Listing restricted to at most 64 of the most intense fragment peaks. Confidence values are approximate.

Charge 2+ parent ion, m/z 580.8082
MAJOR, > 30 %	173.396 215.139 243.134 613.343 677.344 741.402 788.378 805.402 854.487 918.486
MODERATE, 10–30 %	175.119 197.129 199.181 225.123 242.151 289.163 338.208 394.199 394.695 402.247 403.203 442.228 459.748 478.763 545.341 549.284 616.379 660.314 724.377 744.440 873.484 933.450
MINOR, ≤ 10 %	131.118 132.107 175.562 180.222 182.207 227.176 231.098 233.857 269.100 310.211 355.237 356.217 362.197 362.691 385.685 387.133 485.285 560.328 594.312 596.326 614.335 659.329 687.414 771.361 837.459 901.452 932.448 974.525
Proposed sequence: ELIQQM(ox)LNR (0.99)
Molecular formula: C48H85N15O16S
Monoisotopic mass: 1159.6019 Da
Precursor error: -0.1 ppm
Intensity explained: 69%
Backbone bonds with an ion: 7 of 8
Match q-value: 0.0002
Protein's organism: Ferrimicrobium acidiphilum
Peak labels: 175.119 y1, 289.163 y2, 402.247 y3, 549.284 y4, 677.344 y5, 805.402 y6, 403.203 y6++, 918.486 y7, 459.748 y7++, 243.134 b2, 356.217 b3, 485.285 y4-CH4SO, 613.343 y5-CH4SO, 660.314 y5-NH3, 741.402 y6-CH4SO, 788.378 y6-NH3, 394.695 y6-NH3++, 854.487 y7-CH4SO, 901.452 y7-NH3, 225.123 b2-H2O, 338.208 b3-H2O, 215.139 a2, 199.181 int(LI-CO), 227.176 int(LI), 242.151 int(IQ), 355.237 int(LIQ)

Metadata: Species sampled: Ferrimicrobium acidiphilum DSM 19497. Sample conditions: run type: fraction series; strain: DSM 19497; material: cells; fraction: basic reverse phase fraction 06. Protease: trypsin. Spectra from Orbitrap Fusion, fragmentation method HCD.